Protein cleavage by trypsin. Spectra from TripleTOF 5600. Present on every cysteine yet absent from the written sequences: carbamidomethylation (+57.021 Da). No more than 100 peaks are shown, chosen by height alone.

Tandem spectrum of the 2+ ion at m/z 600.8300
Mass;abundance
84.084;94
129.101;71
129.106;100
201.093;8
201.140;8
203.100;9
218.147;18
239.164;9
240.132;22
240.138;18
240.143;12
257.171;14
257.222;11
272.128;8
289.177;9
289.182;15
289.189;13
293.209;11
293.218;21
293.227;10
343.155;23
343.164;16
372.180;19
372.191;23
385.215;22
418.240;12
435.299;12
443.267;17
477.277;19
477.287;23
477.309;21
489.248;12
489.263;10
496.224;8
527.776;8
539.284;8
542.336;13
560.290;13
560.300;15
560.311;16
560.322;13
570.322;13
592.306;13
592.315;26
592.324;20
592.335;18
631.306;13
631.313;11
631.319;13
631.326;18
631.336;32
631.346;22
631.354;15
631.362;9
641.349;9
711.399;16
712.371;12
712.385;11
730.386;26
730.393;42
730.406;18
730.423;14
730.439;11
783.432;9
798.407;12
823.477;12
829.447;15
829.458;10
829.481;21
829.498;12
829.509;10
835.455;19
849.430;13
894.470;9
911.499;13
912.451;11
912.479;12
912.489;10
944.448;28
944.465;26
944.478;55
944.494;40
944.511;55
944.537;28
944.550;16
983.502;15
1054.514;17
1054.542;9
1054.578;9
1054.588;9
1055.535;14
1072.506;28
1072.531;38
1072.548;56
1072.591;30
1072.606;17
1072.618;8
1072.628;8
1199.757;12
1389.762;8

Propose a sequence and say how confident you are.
{"KQDVVAAAEAAK": "very strong, 99%"}

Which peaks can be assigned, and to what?
y1-H2O 129.101
y2 218.147
b2-NH3 240.132
y3 289.189
b3 372.191
y5 489.263
b11++ 527.776
y6 560.300
b5 570.322
precursor-NH3++ 592.324
y7 631.336
b6 641.349
b7 712.385
y8 730.406
b8 783.432
y9 829.481
b9-H2O 894.470
b9 912.479
y10 944.511
b10 983.502
b11 1054.542
y11-NH3 1055.535
y11 1072.548

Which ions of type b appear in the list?
b3, b5, b6, b7, b8, b9, b10 and b11.

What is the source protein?
Dihydrolipoamide acetyltransferase component of pyruvate dehydrogenase complex (SGL43_01284, A0ABM9GSL2), residues 319 to 330; the same sequence is also encoded elsewhere (other genes: 1).

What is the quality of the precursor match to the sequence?
Compared with the calculated m/z (600.8328), the error amounts to -4.6 ppm.

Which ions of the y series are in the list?
y2, y3, y5, y6, y7, y8, y9, y10 and y11.